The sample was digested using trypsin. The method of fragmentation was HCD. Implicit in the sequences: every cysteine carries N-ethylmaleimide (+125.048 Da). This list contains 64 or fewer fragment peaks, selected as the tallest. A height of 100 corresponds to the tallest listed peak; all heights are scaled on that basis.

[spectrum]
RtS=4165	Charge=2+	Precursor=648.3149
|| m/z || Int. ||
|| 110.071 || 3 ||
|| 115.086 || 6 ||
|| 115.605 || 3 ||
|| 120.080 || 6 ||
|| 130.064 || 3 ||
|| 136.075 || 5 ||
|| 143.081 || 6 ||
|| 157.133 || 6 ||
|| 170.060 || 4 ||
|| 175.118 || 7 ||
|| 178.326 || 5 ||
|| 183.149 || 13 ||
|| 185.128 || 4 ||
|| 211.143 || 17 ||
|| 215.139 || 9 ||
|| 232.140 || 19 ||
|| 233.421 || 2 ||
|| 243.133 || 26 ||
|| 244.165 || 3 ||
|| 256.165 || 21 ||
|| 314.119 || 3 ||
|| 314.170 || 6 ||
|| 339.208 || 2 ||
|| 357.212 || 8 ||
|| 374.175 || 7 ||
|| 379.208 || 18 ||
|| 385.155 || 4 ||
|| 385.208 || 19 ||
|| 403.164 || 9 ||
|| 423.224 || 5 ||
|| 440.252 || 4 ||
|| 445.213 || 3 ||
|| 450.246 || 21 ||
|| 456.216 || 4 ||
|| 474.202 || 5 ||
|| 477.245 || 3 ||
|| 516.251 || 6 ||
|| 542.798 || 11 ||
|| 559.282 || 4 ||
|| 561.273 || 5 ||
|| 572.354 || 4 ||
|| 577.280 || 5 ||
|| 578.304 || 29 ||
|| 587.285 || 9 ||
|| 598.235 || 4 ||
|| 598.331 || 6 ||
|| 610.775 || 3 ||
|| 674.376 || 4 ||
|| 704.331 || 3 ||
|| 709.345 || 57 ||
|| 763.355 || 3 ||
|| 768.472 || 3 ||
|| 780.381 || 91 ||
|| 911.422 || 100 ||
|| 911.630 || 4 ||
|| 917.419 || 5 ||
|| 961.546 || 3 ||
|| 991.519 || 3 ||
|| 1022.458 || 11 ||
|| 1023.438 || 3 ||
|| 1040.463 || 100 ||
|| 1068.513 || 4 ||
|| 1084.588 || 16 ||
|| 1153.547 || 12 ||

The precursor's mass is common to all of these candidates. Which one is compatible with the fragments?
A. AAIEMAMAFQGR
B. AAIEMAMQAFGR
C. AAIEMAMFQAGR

The peptide is AAIEMAMQAFGR (B).

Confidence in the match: very high, 99%
Ion assignments: a2 115.09, F immonium 120.08, b2 143.08, internal AI-CO 157.13, y1 175.12, internal AI 185.13, internal IE-CO 215.14, y2 232.14, internal IE 243.13, b3 256.17, internal AIE 314.17, a4 357.21, internal IEM 374.18, y3 379.21, b4 385.21, internal AIEM 445.21, y4 450.25, y8++ 456.22, b5 516.25, y5-NH3 561.27, y10++ 577.28, y5 578.30, b6 587.29, y6 709.35, y7-NH3 763.36, y7 780.38, y8 911.42, b9 917.42, y9-H2O 1022.46, y9-NH3 1023.44, y9 1040.46, y10 1153.55